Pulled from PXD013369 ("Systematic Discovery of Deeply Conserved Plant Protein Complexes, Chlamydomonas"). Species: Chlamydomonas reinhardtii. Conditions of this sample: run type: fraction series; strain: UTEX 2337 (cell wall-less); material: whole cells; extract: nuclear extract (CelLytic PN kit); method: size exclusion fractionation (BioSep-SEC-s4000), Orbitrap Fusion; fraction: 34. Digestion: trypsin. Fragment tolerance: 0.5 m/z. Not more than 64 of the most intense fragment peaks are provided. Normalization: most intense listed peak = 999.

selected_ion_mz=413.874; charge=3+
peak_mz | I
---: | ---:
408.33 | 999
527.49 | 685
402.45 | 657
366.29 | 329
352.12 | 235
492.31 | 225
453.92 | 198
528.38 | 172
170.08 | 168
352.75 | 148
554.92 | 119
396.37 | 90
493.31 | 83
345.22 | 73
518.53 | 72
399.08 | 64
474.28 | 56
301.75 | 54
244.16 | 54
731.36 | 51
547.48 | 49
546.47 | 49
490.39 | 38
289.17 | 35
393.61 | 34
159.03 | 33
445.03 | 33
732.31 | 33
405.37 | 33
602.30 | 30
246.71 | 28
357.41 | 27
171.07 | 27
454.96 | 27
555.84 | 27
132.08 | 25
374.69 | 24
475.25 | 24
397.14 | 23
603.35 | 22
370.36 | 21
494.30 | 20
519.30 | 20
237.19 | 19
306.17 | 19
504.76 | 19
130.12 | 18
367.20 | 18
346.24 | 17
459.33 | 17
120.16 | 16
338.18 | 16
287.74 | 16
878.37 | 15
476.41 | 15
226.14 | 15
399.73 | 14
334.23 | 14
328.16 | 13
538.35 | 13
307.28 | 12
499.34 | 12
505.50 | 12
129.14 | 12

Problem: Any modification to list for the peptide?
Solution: No, none to report.

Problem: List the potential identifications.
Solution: WFREEFTPK (99%)

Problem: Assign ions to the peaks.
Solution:
244.16,y2
345.22,y3
492.31,y4
246.71,y4++
453.92,y7++
527.49,y8++
352.12,y8+++
374.69,b5++
547.48,b8++
602.30,b4-NH3
731.36,b5-NH3
408.33,p-H2O+++
493.31,y4 13C